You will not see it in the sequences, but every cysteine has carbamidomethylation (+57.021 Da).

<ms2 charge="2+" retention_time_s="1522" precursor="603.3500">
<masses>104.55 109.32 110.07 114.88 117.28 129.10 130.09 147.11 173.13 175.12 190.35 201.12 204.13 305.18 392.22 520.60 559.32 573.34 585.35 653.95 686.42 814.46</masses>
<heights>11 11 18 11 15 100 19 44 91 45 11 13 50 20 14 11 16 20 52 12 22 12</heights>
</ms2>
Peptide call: TRTTILQSTGK (strong, 90%)
Mods: none
Chemical formula: C50H92N16O18
Calculated monoisotopic mass: 1204.6776 Da
Mass error: +6.5 ppm
Explained intensity: 49%
Bonds covered: 6 of 10
Residues the ladder does not order: T1-I5
Identified fragments: y1-H2O (129.10) | y1-NH3 (130.09) | y1 (147.11) | y2 (204.13) | y3 (305.18) | y4 (392.22) | b5 (573.34) | b6 (686.42) | b7 (814.46)

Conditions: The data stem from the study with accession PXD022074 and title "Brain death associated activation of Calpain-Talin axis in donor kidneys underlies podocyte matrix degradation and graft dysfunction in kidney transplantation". The sample was obtained from Homo sapiens. The sample: run type: fraction series; material: kidney cortex biopsy, pooled; fraction: gel slice 12. Digestion was done with trypsin. The spectra were recorded on Q Exactive HF.